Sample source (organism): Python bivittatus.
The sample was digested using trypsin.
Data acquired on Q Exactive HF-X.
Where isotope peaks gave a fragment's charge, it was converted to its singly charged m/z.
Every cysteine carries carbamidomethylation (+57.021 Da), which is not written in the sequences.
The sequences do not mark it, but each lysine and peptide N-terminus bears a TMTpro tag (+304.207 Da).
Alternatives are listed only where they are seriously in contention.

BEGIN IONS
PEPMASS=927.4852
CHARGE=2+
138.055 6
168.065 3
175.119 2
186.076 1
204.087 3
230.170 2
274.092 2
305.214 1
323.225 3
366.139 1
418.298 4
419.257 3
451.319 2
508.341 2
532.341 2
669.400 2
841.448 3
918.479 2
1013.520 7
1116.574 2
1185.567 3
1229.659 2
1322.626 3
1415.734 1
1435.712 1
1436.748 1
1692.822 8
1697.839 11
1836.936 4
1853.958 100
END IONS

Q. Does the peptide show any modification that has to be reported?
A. No, none to report.

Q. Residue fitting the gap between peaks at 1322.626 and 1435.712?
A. Observed difference: 113.086. Matching residue: leucine or isoleucine (L/I). Residue mass: 113.084.

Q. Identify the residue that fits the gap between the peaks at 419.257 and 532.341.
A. The gap amounts to 113.084; the matching residue is leucine or isoleucine (L/I) at residue mass 113.084.

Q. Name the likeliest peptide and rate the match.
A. NLHGDGFALWYTR - firm, 99%

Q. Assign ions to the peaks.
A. 1853.958 (prec); 1013.520 (y8); 841.448 (b5); 1185.567 (y10); 1322.626 (y11); 419.257 (b1); 1229.659 (b9); 669.400 (b3); 532.341 (b2); 175.119 (y1); 1116.574 (b8); 918.479 (prec-H2O 2+); 1435.712 (y12); 1415.734 (b10); 305.214 (intact tag)

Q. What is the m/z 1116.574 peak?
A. The annotation at m/z 1116.574 is b8, which stands for the first 8 residues (NLHGDGFA), charge 1+.